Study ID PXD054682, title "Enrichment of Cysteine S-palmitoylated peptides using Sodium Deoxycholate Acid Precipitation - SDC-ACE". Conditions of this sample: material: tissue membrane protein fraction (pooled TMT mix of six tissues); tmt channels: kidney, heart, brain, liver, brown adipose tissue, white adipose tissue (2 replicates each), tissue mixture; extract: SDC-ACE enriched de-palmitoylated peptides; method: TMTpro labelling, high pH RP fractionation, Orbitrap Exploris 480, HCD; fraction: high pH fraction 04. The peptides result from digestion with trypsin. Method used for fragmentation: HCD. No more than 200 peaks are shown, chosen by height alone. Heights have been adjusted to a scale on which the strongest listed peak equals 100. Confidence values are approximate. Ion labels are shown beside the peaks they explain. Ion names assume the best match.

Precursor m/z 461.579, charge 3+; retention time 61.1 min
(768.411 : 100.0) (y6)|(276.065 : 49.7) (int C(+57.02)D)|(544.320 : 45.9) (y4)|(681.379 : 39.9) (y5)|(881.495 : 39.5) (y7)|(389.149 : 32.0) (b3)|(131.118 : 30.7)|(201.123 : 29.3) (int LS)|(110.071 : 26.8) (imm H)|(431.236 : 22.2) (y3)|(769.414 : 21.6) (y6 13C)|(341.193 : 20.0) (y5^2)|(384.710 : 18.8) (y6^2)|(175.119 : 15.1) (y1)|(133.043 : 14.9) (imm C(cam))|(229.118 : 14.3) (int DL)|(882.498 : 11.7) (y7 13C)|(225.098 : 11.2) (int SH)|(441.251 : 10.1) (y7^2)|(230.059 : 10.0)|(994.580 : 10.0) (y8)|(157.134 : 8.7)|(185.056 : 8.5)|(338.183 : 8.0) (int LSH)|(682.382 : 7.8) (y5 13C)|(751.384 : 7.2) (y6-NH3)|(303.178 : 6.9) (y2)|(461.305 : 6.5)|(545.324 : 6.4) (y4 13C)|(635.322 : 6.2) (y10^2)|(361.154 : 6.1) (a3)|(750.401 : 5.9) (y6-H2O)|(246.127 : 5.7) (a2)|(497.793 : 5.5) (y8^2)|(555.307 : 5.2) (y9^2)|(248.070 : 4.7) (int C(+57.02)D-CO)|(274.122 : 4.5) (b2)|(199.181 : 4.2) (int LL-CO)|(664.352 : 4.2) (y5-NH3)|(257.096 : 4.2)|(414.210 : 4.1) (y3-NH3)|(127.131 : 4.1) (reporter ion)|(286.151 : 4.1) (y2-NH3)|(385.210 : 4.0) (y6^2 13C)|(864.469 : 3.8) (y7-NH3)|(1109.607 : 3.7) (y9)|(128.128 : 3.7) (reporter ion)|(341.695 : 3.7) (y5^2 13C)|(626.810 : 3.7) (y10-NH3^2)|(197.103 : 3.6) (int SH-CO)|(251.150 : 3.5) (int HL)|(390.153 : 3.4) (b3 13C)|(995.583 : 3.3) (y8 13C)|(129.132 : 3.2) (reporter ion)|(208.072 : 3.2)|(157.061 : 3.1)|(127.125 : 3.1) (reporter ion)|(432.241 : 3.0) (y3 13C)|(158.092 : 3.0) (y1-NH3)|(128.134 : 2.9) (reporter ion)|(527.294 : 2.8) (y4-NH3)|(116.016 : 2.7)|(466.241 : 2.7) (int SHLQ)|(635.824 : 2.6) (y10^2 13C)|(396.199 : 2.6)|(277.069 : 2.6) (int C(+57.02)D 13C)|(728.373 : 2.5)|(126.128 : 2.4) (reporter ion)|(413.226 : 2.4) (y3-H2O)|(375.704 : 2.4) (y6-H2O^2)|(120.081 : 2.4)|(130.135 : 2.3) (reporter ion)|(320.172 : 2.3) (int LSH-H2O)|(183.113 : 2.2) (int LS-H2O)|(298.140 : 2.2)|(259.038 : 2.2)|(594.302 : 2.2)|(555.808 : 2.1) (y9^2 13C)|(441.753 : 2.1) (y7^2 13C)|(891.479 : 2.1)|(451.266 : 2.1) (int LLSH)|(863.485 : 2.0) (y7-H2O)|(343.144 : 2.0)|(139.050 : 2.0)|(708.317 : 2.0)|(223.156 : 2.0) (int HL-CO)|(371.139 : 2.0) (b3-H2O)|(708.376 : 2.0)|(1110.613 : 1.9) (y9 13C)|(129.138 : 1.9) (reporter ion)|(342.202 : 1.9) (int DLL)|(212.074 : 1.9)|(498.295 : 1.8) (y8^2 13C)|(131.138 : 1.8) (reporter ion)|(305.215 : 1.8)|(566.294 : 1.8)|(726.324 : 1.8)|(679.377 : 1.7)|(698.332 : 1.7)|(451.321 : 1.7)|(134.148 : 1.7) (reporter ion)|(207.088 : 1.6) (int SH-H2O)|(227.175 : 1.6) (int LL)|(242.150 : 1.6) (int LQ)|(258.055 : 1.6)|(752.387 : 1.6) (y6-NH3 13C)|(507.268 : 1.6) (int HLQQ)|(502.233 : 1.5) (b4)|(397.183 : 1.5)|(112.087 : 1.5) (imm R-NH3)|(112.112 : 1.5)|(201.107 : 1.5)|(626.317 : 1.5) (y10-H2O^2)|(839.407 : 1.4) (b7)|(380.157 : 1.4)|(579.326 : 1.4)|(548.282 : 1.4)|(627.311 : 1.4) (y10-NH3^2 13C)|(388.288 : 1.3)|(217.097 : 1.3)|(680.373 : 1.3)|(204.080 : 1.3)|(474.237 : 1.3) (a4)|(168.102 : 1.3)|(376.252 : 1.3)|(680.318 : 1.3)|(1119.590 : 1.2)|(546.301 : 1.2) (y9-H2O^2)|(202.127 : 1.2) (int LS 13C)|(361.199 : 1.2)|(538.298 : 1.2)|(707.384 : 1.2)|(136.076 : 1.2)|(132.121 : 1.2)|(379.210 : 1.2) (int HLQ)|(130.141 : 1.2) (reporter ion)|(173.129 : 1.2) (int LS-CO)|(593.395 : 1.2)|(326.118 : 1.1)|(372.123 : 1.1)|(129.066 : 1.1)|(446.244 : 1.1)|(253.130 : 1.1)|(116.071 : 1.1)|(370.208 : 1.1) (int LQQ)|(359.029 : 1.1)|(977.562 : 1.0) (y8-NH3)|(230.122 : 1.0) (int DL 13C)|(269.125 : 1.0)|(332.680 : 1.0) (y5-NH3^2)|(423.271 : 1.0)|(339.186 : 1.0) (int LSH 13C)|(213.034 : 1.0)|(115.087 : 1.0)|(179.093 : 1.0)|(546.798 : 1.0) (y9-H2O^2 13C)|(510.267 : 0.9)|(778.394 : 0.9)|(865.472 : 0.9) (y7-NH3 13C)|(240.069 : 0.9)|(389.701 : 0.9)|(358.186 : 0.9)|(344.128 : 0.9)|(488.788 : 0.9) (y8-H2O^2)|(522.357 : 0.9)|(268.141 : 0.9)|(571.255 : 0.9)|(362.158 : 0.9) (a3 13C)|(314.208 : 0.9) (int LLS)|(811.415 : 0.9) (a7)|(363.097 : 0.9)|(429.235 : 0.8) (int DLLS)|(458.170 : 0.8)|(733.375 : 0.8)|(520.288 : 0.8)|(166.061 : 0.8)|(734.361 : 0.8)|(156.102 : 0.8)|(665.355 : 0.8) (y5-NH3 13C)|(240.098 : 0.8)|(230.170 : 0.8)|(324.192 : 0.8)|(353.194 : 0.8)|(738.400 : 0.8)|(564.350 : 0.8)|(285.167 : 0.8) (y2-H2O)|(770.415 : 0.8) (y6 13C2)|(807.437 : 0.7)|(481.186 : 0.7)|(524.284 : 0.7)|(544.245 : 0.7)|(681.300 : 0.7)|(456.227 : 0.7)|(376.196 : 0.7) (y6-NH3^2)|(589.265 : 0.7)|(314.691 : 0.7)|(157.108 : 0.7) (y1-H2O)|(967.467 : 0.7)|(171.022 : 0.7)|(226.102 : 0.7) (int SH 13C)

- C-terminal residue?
  Arginine (R).

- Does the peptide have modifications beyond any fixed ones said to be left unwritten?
  Yes, list carbamidomethylation on C2.

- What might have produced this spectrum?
  #1 LC(+57.02)DLLSHLQQR (firm, 99%)

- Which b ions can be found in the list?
  b2, b3, b4 and b7.